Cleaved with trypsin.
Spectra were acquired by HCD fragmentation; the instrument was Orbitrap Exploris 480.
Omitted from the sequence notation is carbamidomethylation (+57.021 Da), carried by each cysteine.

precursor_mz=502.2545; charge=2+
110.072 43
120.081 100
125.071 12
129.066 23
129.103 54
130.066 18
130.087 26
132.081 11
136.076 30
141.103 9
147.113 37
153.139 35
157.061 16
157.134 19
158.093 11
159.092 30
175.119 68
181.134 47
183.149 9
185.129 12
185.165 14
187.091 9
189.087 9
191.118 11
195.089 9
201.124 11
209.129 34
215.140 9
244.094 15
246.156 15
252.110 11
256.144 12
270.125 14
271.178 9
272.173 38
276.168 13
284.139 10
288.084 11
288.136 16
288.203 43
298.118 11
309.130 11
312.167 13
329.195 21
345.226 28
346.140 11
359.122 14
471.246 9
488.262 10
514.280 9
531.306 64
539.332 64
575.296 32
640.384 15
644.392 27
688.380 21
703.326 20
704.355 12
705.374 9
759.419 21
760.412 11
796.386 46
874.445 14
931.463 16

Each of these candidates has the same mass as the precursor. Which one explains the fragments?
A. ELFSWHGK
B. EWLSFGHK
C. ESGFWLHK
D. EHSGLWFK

B; EWLSFGHK. Matched ions (b and y): 2 for A, 4 for B, 2 for C and 2 for D.

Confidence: high, 98%
Peak identities:
| m/z | ion |
|---|---|
| 147.113 | y1 |
| 488.262 | y4 |
| 575.296 | y5 |
| 688.380 | y6 |
| 129.103 | y1-H2O |
| 130.087 | y1-NH3 |
| 298.118 | b2-H2O |
| 288.136 | a2 |
| 110.072 | immonium H |
| 120.081 | immonium F |
| 159.092 | immonium W |